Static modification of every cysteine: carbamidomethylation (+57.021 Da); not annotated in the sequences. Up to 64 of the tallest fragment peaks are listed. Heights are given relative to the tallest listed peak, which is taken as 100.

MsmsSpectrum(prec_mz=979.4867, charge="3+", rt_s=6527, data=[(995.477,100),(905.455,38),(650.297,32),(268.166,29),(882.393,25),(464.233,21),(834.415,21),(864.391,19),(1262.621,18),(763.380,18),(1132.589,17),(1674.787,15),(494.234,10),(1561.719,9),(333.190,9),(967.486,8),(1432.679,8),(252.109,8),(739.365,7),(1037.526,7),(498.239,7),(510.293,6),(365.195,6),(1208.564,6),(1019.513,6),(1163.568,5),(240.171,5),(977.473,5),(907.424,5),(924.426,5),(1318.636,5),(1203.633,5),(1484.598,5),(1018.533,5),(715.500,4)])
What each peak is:
* 252.11 = b2
* 268.17 = int GIP
* 333.19 = y2
* 365.20 = b3
* 464.23 = y3
* 494.23 = b4
* 498.24 = b9^2
* 510.29 = int PAVIE
* 650.30 = y5
* 763.38 = y6
* 834.42 = y7
* 864.39 = b8-18
* 882.39 = b8
* 905.46 = y8
* 967.49 = a9
* 977.47 = b9-18
* 995.48 = b9
* 1018.53 = y9
* 1019.51 = y19-17^2
* 1132.59 = y10
* 1163.57 = b11
* 1203.63 = y11
* 1262.62 = b12
* 1318.64 = y12
* 1432.68 = y13
* 1561.72 = y14
* 1674.79 = y15
Putative peptide: NHLETETGIPAVIENDANIAALGEMWK - 98%
PTMs: none
Chemical formula: C128H202N34O43S
Calculated mass: 2935.4386 Da
Precursor mass error: -0.1 ppm
Bond coverage: 19 of 26
Measured neutral mass: 2935.438 Da
Residues whose order the peaks leave open: N1-H2, T5-G8, P10-A11, G23-E24, W26-K27

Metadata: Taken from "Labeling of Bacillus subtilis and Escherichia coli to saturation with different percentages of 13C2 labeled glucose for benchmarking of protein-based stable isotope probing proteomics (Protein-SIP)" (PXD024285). The study covers Escherichia coli and Bacillus subtilis subsp. subtilis 6051-HGW. Recorded for this sample: strain: ATCC 6051; material: cells; medium: Bacillus minimal medium with glucose; treatment: glucose-2-13C labeling; dose: 0% 13C2 glucose (natural abundance). Enzyme: trypsin. How were the spectra acquired? On Q Exactive Plus, using HCD.